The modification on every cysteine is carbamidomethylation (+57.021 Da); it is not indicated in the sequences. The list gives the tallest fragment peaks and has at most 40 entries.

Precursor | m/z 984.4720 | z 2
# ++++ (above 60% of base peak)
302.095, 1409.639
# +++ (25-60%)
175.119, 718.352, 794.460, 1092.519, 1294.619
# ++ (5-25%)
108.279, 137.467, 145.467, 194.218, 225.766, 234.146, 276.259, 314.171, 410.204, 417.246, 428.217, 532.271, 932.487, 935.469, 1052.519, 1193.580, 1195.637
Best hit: IGTSSIDTTCTIWDIER - firm, 99%
Mods: only the fixed ones
Calculated monoisotopic mass: 1966.9306 Da
Explained intensity: 52%
Bonds covered: 8 of 16
Species: Arabidopsis thaliana
Residues whose order the peaks leave open: I1-I6, T11-I12, I15-E16
Annotated peaks: 175.119 y1, 417.246 y3, 532.271 y4, 718.352 y5, 932.487 y7, 1092.519 y8, 1294.619 y10, 1409.639 y11, 428.217 b5-H2O

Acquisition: Source species: Arabidopsis thaliana. Conditions of this sample: strain: Columbia-0; genotype: wild type. The enzyme used for digestion was trypsin. The instrument in this experiment was Q Exactive HF; ions were fragmented by HCD.